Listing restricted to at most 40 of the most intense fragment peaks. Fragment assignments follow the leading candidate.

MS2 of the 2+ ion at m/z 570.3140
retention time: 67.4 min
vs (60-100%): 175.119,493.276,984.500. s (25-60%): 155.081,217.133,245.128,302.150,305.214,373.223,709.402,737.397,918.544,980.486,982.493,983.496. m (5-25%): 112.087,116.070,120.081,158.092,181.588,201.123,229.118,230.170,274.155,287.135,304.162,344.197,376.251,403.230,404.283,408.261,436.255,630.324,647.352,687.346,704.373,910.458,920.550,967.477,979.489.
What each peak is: 112.087 (immonium R-17), 120.081 (immonium F), 158.092 (y1-17), 175.119 (y1), 287.135 (y2-17), 302.150 (int GPF), 304.162 (y2), 305.214 (whole tag), 344.197 (int PFV), 403.230 (y3), 408.261 (a1), 436.255 (b1), 493.276 (b2), 630.324 (y5-17), 647.352 (y5), 687.346 (y6-17), 704.373 (y6), 709.402 (a4), 737.397 (b4)
Candidates:
#1 [TMTpro]-MGPFVER | confident, 98%
Elemental formula: C45[13C]7H83N11[15N]2O13S; Precursor error: +0.4 ppm; Intensity explained: 49%; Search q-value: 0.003; Order not fixed by the main ion series: P3-F4

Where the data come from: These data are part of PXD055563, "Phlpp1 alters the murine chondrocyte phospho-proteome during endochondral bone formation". The origin of the sample is Mus musculus. The sample was digested using trypsin. MS/MS acquired on Orbitrap Fusion Lumos.